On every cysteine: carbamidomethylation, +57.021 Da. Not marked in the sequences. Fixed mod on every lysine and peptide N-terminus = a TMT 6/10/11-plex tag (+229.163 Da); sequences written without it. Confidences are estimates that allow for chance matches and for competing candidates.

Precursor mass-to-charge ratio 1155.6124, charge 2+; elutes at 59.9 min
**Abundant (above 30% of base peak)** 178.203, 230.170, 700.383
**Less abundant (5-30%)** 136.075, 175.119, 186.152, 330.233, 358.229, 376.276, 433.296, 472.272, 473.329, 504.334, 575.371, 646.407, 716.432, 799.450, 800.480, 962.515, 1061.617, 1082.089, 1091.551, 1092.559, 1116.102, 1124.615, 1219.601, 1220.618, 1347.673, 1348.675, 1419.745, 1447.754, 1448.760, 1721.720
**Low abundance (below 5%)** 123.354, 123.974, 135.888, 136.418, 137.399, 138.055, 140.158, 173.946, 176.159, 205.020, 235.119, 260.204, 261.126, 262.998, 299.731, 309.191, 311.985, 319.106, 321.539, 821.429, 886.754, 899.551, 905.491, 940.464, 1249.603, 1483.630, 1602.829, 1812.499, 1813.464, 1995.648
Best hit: QNLDVYEQQVM(ox)AAAQK
ID confidence: 0.99
Not ruled out: none
Modified residues: oxidation on M11 | Molecular formula: C94[13C]8H166N24[15N]2O32S | Monoisotopic mass: 2309.2091 Da | Error: +0.5 ppm | Cleavages seen: 11 of 15 | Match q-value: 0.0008 | Protein: Biotinidase (Btd, Q8CIF4) | Organism: Mus musculus
Peak identities:
immonium Y 136.08
tag ion 230.17
a1 330.23
b1 358.23
y1 376.28
b2 472.27
y2 504.33
y3 575.37
y4 646.41
b4 700.38
b5 799.45
y6-CH4SO 800.48
y7-CH4SO 899.55
b6 962.52
b7 1091.55
b9 1347.67

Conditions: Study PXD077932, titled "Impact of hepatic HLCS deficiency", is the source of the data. The biological source of the sample is Mus musculus. The digesting enzyme was trypsin. MS/MS on Orbitrap Fusion Lumos, fragmentation by HCD.